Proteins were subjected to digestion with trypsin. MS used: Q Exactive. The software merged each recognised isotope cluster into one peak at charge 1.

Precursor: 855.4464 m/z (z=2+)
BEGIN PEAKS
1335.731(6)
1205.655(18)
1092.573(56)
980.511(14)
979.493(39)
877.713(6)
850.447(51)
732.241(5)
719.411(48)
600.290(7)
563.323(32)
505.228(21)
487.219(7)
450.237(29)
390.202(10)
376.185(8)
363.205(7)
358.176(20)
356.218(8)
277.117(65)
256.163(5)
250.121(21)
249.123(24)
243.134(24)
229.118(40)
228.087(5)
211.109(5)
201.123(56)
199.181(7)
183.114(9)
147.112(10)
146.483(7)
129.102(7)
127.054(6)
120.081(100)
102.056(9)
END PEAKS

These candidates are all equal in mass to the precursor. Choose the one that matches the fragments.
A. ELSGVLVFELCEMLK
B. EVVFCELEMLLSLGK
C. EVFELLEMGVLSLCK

Final answer: C, EVFELLEMGVLSLCK. b and y ions that find a matching peak: 2 for A, 2 for B and 13 for C.

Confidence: near certain
Identified fragments:
m/z 102.056: a1
m/z 120.081: imm(F)
m/z 129.102: y1-H2O
m/z 147.112: y1
m/z 201.123: a2
m/z 211.109: b2-H2O
m/z 229.118: b2
m/z 243.134: int. EL
m/z 249.123: int. FE-CO
m/z 250.121: y2
m/z 277.117: int. FE
m/z 356.218: int. ELL
m/z 358.176: b3-H2O
m/z 363.205: y3
m/z 376.185: b3
m/z 390.202: int. FEL
m/z 450.237: y4
m/z 487.219: b4-H2O
m/z 505.228: b4
m/z 563.323: y5
m/z 719.411: y7
m/z 850.447: y8
m/z 979.493: y9
m/z 1092.573: y10
m/z 1205.655: y11